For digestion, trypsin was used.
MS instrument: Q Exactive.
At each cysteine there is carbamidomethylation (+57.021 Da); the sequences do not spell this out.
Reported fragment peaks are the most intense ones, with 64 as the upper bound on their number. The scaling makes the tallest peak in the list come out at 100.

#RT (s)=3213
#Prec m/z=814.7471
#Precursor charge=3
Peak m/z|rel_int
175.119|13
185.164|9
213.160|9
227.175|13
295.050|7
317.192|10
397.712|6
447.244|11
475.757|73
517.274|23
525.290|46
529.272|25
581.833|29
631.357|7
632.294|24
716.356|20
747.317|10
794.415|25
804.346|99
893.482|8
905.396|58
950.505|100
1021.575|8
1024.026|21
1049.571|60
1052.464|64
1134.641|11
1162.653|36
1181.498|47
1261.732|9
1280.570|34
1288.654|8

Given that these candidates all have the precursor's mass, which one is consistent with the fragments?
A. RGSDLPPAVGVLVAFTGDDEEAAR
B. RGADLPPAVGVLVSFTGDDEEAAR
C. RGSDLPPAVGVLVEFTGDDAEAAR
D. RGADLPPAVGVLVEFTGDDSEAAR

C fits best.

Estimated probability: 99%
Assigned peaks: {"175.119": "y1+", "317.192": "y3+", "517.274": "y5+", "632.294": "y6+", "747.317": "y7+", "804.346": "y8+", "905.396": "y9+", "1052.464": "y10+", "1181.498": "y11+", "1280.570": "y12+", "529.272": "b5+", "794.415": "b8+", "397.712": "b8++", "893.482": "b9+", "447.244": "b9++", "950.505": "b10+", "475.757": "b10++", "1049.571": "b11+", "525.290": "b11++", "1162.653": "b12+", "581.833": "b12++", "1261.732": "b13+", "631.357": "b13++", "1021.575": "a11+", "185.164": "int(VL-CO)", "213.160": "int(VL)"}